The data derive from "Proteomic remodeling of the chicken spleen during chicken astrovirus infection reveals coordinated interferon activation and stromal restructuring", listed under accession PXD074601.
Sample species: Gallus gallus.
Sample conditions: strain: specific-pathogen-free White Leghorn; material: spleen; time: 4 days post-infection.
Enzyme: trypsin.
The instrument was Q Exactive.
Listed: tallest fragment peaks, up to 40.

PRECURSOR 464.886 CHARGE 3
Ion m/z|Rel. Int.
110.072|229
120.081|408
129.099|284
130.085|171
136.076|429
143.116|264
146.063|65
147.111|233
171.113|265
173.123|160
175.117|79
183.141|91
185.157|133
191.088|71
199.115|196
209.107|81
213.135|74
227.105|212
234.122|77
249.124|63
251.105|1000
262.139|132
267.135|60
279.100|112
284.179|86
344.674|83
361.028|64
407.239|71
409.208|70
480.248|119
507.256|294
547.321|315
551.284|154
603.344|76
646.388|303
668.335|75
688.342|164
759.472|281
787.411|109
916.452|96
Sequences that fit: {"DYTPEVHAAFDK": "99%"}
Mods: none | Molecular formula: C63H89N15O21 | Calculated mass: 1391.6357 Da | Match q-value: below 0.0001 | Protein: Hemoglobin subunit alpha-D (HBAD, P02001) | Residues: 116-127 | Precursor neutral mass: 1391.636 Da
Labelled peaks: immonium H (110.072) | immonium F (120.081) | y1-NH3 (130.085) | immonium Y (136.076) | y1 (147.111) | PE internal (227.105) | a2 (251.105) | y2 (262.139) | b2 (279.100) | y6 2+ (344.674) | y3 (409.208) | y4 (480.248) | y9 2+ (507.256) | y5 (551.284) | y6 (688.342) | y7 (787.411) | y8 (916.452)